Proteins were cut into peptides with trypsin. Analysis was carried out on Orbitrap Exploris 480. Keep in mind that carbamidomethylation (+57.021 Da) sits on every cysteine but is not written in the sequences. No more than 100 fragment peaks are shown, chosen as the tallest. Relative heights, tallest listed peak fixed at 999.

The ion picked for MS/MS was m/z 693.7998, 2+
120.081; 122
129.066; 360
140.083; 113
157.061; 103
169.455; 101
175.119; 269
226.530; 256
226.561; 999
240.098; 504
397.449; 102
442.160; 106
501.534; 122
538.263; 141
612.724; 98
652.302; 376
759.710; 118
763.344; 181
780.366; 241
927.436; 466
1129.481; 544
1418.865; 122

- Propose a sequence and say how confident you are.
  EQSDFQNSFER
Probability correct: 99%

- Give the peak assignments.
  120.081 is F immonium | 175.119 is y_1 | 240.098 is b_2-H2O | 442.160 is b_4-H2O | 538.263 is y_4 | 652.302 is y_5 | 763.344 is y_6-NH3 | 780.366 is y_6 | 927.436 is y_7 | 1129.481 is y_9

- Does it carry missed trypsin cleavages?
  There are none.

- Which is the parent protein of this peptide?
  Pyruvate carboxylase (FOMPIDRAFT_1023509, S8FHS0, Fomitopsis schrenkii), residues 220 to 230.